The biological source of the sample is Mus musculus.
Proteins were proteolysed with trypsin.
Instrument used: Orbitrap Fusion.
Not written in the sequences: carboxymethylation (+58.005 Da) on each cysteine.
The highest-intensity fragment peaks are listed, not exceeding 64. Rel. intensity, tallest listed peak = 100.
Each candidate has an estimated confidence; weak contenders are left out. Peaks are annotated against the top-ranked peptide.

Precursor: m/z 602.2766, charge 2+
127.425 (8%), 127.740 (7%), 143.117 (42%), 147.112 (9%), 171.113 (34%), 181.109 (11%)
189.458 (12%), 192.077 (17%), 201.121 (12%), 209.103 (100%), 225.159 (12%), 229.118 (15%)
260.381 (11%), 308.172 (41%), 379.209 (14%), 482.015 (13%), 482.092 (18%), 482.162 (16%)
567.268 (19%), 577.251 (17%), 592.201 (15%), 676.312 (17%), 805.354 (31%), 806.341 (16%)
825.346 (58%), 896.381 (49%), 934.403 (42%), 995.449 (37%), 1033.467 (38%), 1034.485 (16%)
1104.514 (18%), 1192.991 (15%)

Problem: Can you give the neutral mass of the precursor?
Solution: The calculation (m/z − 1.00728) × 2 returns 1202.539 Da.

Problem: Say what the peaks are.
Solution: internal VA-28 = 143.117 | y1 = 147.112 | internal VA = 171.113 | a2 = 181.109 | b2 = 209.103 | b3 = 308.172 | b4 = 379.209 | y7 = 825.346 | y8 = 896.381 | y9 = 995.449

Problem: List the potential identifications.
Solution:
- AHVAPCFDASK (0.99)

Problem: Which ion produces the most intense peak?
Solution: That peak, m/z 209.103, is b2: the first 2 residues (AH), charge 1+.

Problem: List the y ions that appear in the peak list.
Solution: y1, y7, y8 and y9.

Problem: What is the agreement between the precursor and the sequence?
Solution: The calculated m/z equals 602.2768; accordingly, the error equals -0.3 ppm.